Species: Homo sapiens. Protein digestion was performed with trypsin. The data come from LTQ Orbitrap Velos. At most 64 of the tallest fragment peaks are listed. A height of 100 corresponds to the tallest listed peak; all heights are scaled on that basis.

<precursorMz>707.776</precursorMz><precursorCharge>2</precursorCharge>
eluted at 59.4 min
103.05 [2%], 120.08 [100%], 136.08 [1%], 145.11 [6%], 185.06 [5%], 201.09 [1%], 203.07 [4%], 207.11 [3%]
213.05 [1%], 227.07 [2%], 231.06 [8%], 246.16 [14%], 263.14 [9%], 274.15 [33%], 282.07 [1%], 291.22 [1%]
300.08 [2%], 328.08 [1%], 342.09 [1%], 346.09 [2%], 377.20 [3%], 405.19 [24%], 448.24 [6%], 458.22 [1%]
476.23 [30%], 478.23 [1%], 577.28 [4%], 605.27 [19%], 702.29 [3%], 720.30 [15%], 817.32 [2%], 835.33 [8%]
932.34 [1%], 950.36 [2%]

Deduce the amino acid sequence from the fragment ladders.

A precursor at m/z 707.776 with charge 2+ means a neutral mass of 1413.537 Da.

Here is the b series, read from the N-terminus and starting from a proton (1.007):
b1 274.15: +273.14 = E with the terminal +144.10
b2 405.19: +131.04 = M
b3 476.23: +71.04 = A
b4 605.27: +129.04 = E
b5 720.30: +115.03 = D
b6 835.33: +115.03 = D
b7 950.36: +115.03 = D
What is left from the last b ion to MH+ less water: 446.17 = residues left unassigned

Reading, N- to C-terminus: [iTRAQ4plex]-EMAEDDD<446.17> (unresolved stretches are given as masses).

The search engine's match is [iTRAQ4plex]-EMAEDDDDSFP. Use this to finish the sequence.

446.17 Da is DSFP, whose residues add up to 446.180.
The peptide's calculated mass is 1413.536 Da.

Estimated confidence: 99%
Fragment annotation: Imm-F = 120.08, int DS-H2O = 185.06, int AE = 201.09, int DS = 203.07, int DD = 231.06, a_1 = 246.16, y_2 = 263.14, b_1 = 274.15, int DDD = 346.09, a_2 = 377.20, b_2 = 405.19, a_3 = 448.24, b_3-H2O = 458.22, b_3 = 476.23, a_4 = 577.28, b_4 = 605.27, b_5-H2O = 702.29, b_5 = 720.30, b_6-H2O = 817.32, b_6 = 835.33, b_7-H2O = 932.34, b_7 = 950.36